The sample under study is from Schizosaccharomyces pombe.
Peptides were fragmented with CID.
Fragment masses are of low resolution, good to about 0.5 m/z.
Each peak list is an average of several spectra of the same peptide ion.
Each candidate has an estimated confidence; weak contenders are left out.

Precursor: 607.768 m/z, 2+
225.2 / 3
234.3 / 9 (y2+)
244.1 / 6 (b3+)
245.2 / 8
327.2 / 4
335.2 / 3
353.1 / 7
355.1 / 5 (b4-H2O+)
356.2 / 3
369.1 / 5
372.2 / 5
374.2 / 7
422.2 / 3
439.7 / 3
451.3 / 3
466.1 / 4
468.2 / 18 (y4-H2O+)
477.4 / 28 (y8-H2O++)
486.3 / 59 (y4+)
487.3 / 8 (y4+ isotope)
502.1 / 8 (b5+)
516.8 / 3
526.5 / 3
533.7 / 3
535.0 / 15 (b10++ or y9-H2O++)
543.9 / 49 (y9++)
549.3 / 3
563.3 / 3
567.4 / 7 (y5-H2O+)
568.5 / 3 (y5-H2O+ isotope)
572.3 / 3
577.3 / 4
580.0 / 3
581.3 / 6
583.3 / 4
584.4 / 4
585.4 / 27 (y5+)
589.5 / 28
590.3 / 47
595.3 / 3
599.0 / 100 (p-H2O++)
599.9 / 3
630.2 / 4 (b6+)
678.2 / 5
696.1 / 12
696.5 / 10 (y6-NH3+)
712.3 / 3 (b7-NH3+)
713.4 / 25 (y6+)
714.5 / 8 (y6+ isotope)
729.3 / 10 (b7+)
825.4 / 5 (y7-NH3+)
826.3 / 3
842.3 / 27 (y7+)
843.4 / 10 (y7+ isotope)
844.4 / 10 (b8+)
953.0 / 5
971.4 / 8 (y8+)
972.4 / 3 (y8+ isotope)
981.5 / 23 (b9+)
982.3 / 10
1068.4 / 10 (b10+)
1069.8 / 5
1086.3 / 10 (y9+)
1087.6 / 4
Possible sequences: {"GADEEQVDHSK": "very strong"}
Modified residues: none
Monoisotopic mass: 1213.5211 Da
Intensity explained: 69%
Protein match: GTP-binding protein rho3 (rho3, O13928)
Residues: 131-141
Organism: Schizosaccharomyces pombe